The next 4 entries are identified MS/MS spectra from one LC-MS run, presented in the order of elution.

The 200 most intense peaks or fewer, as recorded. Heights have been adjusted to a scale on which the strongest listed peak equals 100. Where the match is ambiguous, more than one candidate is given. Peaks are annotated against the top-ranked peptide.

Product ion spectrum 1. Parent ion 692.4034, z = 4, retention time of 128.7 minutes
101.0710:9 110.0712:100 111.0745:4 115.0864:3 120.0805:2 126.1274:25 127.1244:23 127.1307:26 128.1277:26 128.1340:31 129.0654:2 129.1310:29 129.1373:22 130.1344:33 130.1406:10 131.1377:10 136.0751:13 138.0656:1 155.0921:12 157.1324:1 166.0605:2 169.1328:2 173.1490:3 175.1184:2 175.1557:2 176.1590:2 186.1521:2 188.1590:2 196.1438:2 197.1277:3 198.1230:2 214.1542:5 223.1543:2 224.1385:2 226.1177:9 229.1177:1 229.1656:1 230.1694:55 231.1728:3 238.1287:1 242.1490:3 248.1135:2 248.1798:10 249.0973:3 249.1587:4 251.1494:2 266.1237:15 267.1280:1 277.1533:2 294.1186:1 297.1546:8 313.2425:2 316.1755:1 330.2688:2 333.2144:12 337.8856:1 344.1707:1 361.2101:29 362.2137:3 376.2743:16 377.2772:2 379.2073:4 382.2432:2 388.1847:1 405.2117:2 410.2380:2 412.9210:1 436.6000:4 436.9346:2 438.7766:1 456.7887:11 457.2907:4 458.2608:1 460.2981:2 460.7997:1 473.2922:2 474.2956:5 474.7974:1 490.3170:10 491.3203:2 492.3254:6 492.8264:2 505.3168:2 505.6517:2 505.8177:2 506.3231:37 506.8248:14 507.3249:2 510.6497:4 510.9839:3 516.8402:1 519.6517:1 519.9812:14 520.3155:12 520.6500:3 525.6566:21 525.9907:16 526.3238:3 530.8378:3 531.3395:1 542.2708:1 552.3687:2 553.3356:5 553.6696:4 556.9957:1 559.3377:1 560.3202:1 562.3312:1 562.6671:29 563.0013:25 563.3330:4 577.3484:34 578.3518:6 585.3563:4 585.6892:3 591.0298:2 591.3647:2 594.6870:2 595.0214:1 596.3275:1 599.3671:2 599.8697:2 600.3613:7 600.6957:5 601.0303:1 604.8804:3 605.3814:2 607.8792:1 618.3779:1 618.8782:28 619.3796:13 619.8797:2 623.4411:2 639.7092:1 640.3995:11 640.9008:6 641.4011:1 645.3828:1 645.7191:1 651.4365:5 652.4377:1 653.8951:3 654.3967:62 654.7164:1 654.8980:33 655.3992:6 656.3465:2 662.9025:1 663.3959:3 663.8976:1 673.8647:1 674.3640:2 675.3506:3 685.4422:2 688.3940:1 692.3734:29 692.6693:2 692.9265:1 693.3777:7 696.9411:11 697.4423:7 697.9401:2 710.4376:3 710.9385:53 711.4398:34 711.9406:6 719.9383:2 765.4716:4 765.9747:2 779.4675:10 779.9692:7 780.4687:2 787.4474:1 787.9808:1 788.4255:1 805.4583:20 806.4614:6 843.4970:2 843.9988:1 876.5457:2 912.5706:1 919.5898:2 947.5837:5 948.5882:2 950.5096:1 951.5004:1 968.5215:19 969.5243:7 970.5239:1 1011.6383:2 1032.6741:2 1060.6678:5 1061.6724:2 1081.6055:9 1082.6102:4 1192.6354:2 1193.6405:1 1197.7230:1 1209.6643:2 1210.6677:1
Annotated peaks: 376.27 [y1 +K[TMT6plex]], 490.32 [y2 +N], 577.35 [y3 +S], 805.46 [y5 +LD], 968.52 [y6 +Y], 1081.61 [y7 +L], 1209.66 [y8 +Q], 673.86 [y9++ +H], 361.21 [b1 +[TMT6plex]-M], 458.26 [b2 +P], 912.57 [b4 +PK[TMT6plex]], 456.79 [b4++], 1011.64 [b5 +V], 506.32 [b5++], 618.88 [b7++ +PQ], 654.40 [b8++ +A], 710.94 [b9++ +I], 779.47 [b10++ +H], 519.98 [b10+++], 843.50 [b11++ +Q], 562.67 [b11+++], 600.36 [b12+++ +L], 654.72 [b13+++ +Y], 473.29 [y2-NH3], 559.34 [y3-H2O], 560.32 [y3-NH3], 674.36 [y4-H2O], 675.35 [y4-NH3], 787.45 [y5-H2O], 788.43 [y5-NH3], 950.51 [y6-H2O], 951.50 [y6-NH3], 1192.64 [y8-NH3], 596.33 [y8-H2O++], 333.21 [a1], 169.13 [int VP-CO], 197.13 [int VP], 198.12 [int PQ-CO], 214.15 [int QL-CO], 223.15 [int IH-CO], 226.12 [int PQ], 229.12 [int LD], 238.13 [int HQ-CO], 242.15 [int QL], 249.16 [int LY-CO], 251.15 [int IH], 266.12 [int HQ], 277.15 [int LY], 297.15 [int PQA], 379.21 [int IHQ], 405.21 [int QLY], 410.24 [int PQAI], 542.27 [int HQLY], 552.37 [int PPK[TMT6plex]], 651.44 [int PPK[TMT6plex]V], 876.55 [int PPK[TMT6plex]VPQ], 101.07 [immonium Q], 110.07 [immonium H], 136.08 [immonium Y], 230.17 [whole tag], 126.13 [reporter ion], 127.12 [reporter ion], 127.13 [reporter ion], 128.13 [reporter ion], 128.13 [reporter ion], 129.13 [reporter ion], 129.14 [reporter ion], 130.13 [reporter ion], 130.14 [reporter ion], 131.14 [reporter ion], 111.07 [immonium H isotope], 231.17 [whole tag isotope], 267.13 [int HQ isotope], 362.21 [b1 isotope], 377.28 [y1 isotope], 457.29 [b4++ isotope], 491.32 [y2 isotope], 506.82 [b5++ isotope], 507.32 [b5++ 2nd isotope], 520.32 [b10+++ isotope], 520.65 [b10+++ 2nd isotope], 563.00 [b11+++ isotope], 563.33 [b11+++ 2nd isotope], 578.35 [y3 isotope], 600.70 [b12+++ isotope], 601.03 [b12+++ 2nd isotope], 619.38 [b7++ isotope], 619.88 [b7++ 2nd isotope], 652.44 [int PPK[TMT6plex]V isotope], 654.90 [b8++ isotope], 655.40 [b8++ 2nd isotope], 711.44 [b9++ isotope], 711.94 [b9++ 2nd isotope], 779.97 [b10++ isotope], 780.47 [b10++ 2nd isotope], 806.46 [y5 isotope], 844.00 [b11++ isotope], 969.52 [y6 isotope], 970.52 [y6 2nd isotope], 1082.61 [y7 isotope], 1193.64 [y8-NH3 isotope], 1210.67 [y8 isotope]
Proposed sequence: [TMT6plex]-MPPK[TMT6plex]VPQAIHQLYLDSNK[TMT6plex]
Confidence: firm, 99%
Elemental formula: C118[13C]12H211N28[15N]3O32S
Calculated monoisotopic mass: 2765.5871 Da
Mass error: -0.9 ppm
Intensity explained: 78%
Bonds covered: 14 of 17
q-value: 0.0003
Protein: Prolargin (Prelp, Q9JK53)
Location: 232-249

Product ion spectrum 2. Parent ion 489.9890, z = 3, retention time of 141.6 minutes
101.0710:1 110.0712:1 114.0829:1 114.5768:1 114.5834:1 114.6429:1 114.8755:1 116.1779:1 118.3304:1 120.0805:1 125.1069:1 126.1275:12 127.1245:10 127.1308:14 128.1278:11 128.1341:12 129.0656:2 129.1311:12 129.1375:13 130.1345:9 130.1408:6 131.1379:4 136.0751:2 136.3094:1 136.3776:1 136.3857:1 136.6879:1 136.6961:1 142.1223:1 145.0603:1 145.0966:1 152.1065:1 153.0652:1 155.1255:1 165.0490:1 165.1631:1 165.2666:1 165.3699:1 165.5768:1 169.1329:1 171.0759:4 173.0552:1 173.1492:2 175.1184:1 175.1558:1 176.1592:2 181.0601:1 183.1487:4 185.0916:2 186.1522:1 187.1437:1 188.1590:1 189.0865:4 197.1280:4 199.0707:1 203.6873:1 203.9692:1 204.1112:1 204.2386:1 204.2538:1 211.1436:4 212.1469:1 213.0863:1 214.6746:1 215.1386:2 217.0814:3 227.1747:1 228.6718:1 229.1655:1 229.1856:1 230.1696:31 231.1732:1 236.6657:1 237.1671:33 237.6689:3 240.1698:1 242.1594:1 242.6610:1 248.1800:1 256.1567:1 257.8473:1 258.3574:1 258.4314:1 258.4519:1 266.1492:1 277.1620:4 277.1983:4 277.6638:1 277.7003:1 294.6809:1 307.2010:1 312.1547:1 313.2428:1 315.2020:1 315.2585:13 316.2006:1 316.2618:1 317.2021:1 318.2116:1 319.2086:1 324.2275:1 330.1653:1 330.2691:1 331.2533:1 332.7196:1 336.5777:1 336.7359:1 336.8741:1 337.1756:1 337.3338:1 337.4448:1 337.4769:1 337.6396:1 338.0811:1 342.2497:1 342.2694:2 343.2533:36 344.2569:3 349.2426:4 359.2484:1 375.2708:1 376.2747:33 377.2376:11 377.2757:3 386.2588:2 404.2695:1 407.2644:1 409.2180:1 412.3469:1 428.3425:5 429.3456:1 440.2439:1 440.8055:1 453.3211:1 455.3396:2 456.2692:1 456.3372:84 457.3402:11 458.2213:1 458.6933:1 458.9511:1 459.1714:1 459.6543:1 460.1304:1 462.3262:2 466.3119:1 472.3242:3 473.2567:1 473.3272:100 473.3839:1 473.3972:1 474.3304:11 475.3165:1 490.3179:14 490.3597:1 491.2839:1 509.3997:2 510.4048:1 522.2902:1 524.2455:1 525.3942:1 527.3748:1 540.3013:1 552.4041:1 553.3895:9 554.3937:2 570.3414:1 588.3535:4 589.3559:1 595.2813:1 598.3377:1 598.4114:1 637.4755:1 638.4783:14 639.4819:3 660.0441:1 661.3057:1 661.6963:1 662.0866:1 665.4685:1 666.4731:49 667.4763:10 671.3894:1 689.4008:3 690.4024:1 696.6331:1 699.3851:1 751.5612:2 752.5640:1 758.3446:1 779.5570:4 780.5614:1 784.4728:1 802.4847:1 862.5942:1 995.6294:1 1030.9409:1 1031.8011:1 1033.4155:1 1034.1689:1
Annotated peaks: 376.27 [y1 +K[TMT6plex]], 473.33 [y2 +P], 237.17 [y2++], 588.35 [y3 +D], 294.68 [y3++], 689.40 [y4 +T], 802.48 [y5 +L], 343.25 [b1 +[TMT6plex]-I], 456.34 [b2 +I], 553.39 [b3 +P], 666.47 [b4 +L], 779.56 [b5 +L], 995.63 [b7 +TD], 359.25 [y1-NH3], 570.34 [y3-H2O], 671.39 [y4-H2O], 784.47 [y5-H2O], 862.59 [b6-H2O], 315.26 [a1], 428.34 [a2], 525.39 [a3], 638.48 [a4], 751.56 [a5], 183.15 [int IP-CO], 185.09 [int DP-CO], 187.14 [int LT-CO], 189.09 [int TD-CO], 197.13 [int LT-H2O], 199.07 [int TD-H2O], 211.14 [int IP], 213.09 [int DP], 215.14 [int LT], 217.08 [int TD], 227.17 [int LL], 312.15 [int LTD-H2O], 324.23 [int IPL], 330.17 [int LTD], 540.30 [int PLLTD], 230.17 [whole tag], 126.13 [reporter ion], 127.12 [reporter ion], 127.13 [reporter ion], 128.13 [reporter ion], 128.13 [reporter ion], 129.13 [reporter ion], 129.14 [reporter ion], 130.13 [reporter ion], 130.14 [reporter ion], 131.14 [reporter ion], 212.15 [int IP isotope], 231.17 [whole tag isotope], 237.67 [y2++ isotope], 316.26 [a1 isotope], 344.26 [b1 isotope], 377.28 [y1 isotope], 429.35 [a2 isotope], 457.34 [b2 isotope], 474.33 [y2 isotope], 554.39 [b3 isotope], 589.36 [y3 isotope], 639.48 [a4 isotope], 667.48 [b4 isotope], 690.40 [y4 isotope], 752.56 [a5 isotope], 780.56 [b5 isotope]
Proposed sequence: [TMT6plex]-IIPLLTDPK[TMT6plex]
Confidence: firm, 99%
Elemental formula: C64[13C]8H124N12[15N]2O17
Calculated monoisotopic mass: 1466.9478 Da
Mass error: -1.8 ppm
Intensity explained: 83%
Bonds covered: 8 of 8
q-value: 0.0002
Protein: Epoxide hydrolase 1 (Ephx1, Q9D379)
Location: 160-168
Probably co-isolated: [TMT6plex]-LIAAIYADYAR, charge 3, m/z 490.28; its peaks: 175.12 [y1], 409.22 [y3], 524.25 [y4], 527.37 [b3], 595.28 [y5], 598.41 [b4], 758.34 [y6]

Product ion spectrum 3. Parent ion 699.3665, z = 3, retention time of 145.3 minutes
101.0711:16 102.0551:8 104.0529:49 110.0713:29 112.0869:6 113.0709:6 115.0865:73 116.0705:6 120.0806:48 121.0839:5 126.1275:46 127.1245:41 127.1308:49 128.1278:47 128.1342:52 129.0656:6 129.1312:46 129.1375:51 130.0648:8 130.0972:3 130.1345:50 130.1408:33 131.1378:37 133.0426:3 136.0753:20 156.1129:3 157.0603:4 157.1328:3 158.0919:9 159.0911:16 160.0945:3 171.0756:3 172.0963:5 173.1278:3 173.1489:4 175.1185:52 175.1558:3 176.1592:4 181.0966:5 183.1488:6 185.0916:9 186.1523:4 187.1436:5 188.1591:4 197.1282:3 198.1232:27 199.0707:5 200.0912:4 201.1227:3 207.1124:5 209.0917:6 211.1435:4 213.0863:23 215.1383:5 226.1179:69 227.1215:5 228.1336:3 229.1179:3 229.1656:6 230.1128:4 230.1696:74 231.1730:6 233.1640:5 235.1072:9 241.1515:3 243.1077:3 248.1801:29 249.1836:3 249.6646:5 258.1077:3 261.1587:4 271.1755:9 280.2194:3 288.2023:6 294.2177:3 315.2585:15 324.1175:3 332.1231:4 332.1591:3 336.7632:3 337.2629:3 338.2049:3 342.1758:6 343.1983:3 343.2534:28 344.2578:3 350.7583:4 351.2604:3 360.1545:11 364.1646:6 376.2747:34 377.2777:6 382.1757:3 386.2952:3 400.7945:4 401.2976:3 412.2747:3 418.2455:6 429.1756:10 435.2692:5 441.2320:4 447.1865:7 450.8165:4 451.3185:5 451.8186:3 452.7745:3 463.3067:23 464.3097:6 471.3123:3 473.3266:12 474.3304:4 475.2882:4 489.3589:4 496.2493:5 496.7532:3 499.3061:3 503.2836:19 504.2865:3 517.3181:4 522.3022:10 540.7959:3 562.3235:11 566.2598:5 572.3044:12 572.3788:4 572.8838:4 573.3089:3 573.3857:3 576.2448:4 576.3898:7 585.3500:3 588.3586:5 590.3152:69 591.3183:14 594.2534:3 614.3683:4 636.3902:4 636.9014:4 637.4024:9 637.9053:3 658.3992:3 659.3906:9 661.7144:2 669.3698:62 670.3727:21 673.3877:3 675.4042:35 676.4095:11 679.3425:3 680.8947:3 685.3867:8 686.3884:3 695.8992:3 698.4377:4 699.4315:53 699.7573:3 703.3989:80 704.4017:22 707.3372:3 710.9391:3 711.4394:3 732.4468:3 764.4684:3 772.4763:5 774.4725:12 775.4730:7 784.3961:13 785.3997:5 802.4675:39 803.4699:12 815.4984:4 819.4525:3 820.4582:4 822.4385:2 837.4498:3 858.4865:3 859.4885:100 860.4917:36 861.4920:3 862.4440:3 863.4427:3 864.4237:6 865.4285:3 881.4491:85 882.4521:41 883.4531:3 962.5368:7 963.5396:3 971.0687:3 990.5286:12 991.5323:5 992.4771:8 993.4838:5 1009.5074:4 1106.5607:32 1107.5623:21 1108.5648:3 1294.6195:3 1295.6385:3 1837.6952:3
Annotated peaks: 175.12 [y1 +R], 288.20 [y2 +L], 435.27 [y3 +F], 522.30 [y4 +S], 669.37 [y5 +F], 784.40 [y6 +D], 881.45 [y7 +P], 441.23 [y7++], 1009.51 [y8 +Q], 1106.56 [y9 +P], 1294.62 [y11 +GM], 343.25 [b1 +[TMT6plex]-I], 503.28 [b2 +C[Carbamidomethyl]], 590.32 [b3 +S], 703.40 [b4 +L], 802.47 [b5 +V], 859.49 [b6 +G], 990.53 [b7 +M], 158.09 [y1-NH3], 271.18 [y2-NH3], 418.25 [y3-NH3], 864.42 [y7-NH3], 992.48 [y8-NH3], 496.25 [y8-H2O++], 572.30 [b3-H2O], 685.39 [b4-H2O], 315.26 [a1], 475.29 [a2], 562.32 [a3], 675.40 [a4], 774.47 [a5], 962.54 [a7], 173.13 [int SL-CO], 185.09 [int PD-CO], 198.12 [int PQ-CO], 201.12 [int SL], 207.11 [int FS-CO], 213.09 [int PD], 226.12 [int PQ], 233.16 [int FL-CO], 235.11 [int FS], 261.16 [int FL], 360.15 [int PDF], 364.16 [int FSF-H2O], 382.18 [int FSF], 447.19 [int PDFS], 594.25 [int PDFSF], 707.34 [int PDFSFL], 101.07 [immonium Q], 104.05 [immonium M], 112.09 [immonium R-NH3], 120.08 [immonium F], 133.04 [immonium C(cam)], 230.17 [whole tag], 126.13 [reporter ion], 127.12 [reporter ion], 127.13 [reporter ion], 128.13 [reporter ion], 128.13 [reporter ion], 129.13 [reporter ion], 129.14 [reporter ion], 130.13 [reporter ion], 130.14 [reporter ion], 131.14 [reporter ion], 121.08 [immonium F isotope], 227.12 [int PQ isotope], 231.17 [whole tag isotope], 344.26 [b1 isotope], 496.75 [y8-H2O++ isotope], 504.29 [b2 isotope], 573.31 [b3-H2O isotope], 591.32 [b3 isotope], 670.37 [y5 isotope], 676.41 [a4 isotope], 686.39 [b4-H2O isotope], 704.40 [b4 isotope], 775.47 [a5 isotope], 785.40 [y6 isotope], 803.47 [b5 isotope], 860.49 [b6 isotope], 861.49 [b6 2nd isotope], 865.43 [y7-NH3 isotope], 882.45 [y7 isotope], 883.45 [y7 2nd isotope], 963.54 [a7 isotope], 991.53 [b7 isotope], 993.48 [y8-NH3 isotope], 1107.56 [y9 isotope], 1108.56 [y9 2nd isotope]
Proposed sequence: [TMT6plex]-IC[Carbamidomethyl]SLVGMPQPDFSFLR
Confidence: firm, 99%
Elemental formula: C92[13C]4H151N22[15N]O25S2
Calculated monoisotopic mass: 2095.0797 Da
Mass error: -1.0 ppm
Intensity explained: 73%
Bonds covered: 15 of 15
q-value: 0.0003
Protein: 5'-3' exoribonuclease 1 (Xrn1, P97789)
Location: 1477-1492

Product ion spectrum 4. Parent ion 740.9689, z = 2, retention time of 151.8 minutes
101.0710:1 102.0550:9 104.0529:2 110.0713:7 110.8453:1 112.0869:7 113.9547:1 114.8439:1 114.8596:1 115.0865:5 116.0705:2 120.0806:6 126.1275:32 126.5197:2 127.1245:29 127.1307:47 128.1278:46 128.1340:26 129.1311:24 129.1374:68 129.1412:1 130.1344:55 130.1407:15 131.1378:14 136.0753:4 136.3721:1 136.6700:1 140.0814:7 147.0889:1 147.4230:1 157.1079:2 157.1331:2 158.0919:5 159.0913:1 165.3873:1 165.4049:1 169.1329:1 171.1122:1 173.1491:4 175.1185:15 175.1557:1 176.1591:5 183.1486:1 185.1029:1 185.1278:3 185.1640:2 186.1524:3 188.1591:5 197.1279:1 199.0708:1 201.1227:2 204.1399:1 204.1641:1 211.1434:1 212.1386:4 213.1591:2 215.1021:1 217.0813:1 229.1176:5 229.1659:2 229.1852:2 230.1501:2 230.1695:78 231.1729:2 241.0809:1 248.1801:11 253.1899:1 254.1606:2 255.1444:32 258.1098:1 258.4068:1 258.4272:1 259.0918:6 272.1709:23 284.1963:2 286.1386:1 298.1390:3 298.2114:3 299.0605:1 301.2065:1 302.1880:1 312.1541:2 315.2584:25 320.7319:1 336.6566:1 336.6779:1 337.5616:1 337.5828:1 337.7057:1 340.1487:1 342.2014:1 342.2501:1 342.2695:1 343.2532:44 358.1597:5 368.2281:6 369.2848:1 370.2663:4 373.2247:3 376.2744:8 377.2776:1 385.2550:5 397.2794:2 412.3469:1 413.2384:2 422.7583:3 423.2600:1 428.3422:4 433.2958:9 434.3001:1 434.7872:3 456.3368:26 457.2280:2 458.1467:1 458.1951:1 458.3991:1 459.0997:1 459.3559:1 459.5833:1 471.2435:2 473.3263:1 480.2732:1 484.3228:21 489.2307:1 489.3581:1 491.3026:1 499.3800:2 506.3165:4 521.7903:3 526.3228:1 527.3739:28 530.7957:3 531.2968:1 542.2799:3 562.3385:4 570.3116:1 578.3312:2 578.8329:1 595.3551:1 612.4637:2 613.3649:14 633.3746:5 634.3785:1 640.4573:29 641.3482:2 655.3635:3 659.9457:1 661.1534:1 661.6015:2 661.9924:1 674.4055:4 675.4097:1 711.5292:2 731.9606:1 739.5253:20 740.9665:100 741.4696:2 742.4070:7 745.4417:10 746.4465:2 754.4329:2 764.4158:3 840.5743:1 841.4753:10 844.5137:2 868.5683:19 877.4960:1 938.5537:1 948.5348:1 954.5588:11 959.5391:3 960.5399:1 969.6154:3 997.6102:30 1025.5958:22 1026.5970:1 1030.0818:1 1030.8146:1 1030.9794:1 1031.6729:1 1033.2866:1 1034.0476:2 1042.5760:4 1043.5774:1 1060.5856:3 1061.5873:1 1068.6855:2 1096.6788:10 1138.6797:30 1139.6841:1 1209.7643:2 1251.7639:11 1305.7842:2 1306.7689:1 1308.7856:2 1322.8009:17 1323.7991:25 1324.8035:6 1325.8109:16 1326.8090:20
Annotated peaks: 175.12 [y1 +R], 272.17 [y2 +P], 385.26 [y3 +L], 484.32 [y4 +V], 613.36 [y5 +E], 841.48 [y7 +VE], 954.56 [y8 +L], 1025.60 [y9 +A], 1138.68 [y10 +L], 343.25 [b1 +[TMT6plex]-L], 456.34 [b2 +L], 527.37 [b3 +A], 640.46 [b4 +L], 868.57 [b6 +VE], 997.61 [b7 +E], 1096.68 [b8 +V], 1209.76 [b9 +L], 157.11 [y1-H2O], 158.09 [y1-NH3], 254.16 [y2-H2O], 255.14 [y2-NH3], 368.23 [y3-NH3], 595.36 [y5-H2O], 315.26 [a1], 428.34 [a2], 499.38 [a3], 612.46 [a4], 840.57 [a6], 969.62 [a7], 1068.69 [a8], 731.96 [precursor-H2O++], 740.97 [precursor++], 157.13 [int LA-CO], 183.15 [int LP-CO], 185.13 [int LA], 185.16 [int LV-CO], 201.12 [int VE-CO], 211.14 [int LP], 213.16 [int LV], 229.12 [int VE], 241.08 [int EE-H2O], 259.09 [int EE], 284.20 [int ALV], 298.21 [int LAL], 340.15 [int VEE-H2O], 342.20 [int LVE], 358.16 [int VEE], 397.28 [int LALV], 413.24 [int ALVE], 457.23 [int VEEV], 471.24 [int LVEE], 102.06 [immonium E], 112.09 [immonium R-NH3], 230.17 [whole tag], 126.13 [reporter ion], 127.12 [reporter ion], 127.13 [reporter ion], 128.13 [reporter ion], 128.13 [reporter ion], 129.13 [reporter ion], 129.14 [reporter ion], 129.14 [reporter ion], 130.13 [reporter ion], 130.14 [reporter ion], 131.14 [reporter ion], 231.17 [whole tag isotope], 741.47 [precursor++ isotope], 1026.60 [y9 isotope], 1139.68 [y10 isotope]
Proposed sequence: [TMT6plex]-LLALVEEVLPR
Confidence: firm, 99%
Elemental formula: C66[13C]4H122N15[15N]O18
Calculated monoisotopic mass: 1479.9228 Da
Mass error: +0.3 ppm
Intensity explained: 73%
Bonds covered: 9 of 10
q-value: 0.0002
Protein: Podocalyxin-like protein 2 (Podxl2, Q8CAE9)
Location: 412-422
Probably co-isolated: [TMT6plex]-LYPAAVDTIVAIMAEGK[TMT6plex], charge 3, m/z 740.76; its peaks: 376.27 [y1], 433.30 [y2], 506.32 [b2], 562.34 [y3], 633.37 [y4], 674.41 [b4], 745.44 [b5], 764.42 [y5], 844.51 [b6], 877.50 [y6], 948.53 [y7], 959.54 [b7], 1060.59 [b8]

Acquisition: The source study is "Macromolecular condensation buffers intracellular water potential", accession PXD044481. The sample was prepared from Mus musculus. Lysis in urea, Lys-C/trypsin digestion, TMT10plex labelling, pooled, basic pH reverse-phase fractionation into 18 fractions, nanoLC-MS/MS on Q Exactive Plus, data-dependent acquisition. Sample details: material: primary lung fibroblasts; tmt channels: control, hypoosmotic, hyperosmotic, low temperature, high temperature (duplicates) mixed in one run. Protein digestion was performed with trypsin. Peptides were fragmented with HCD.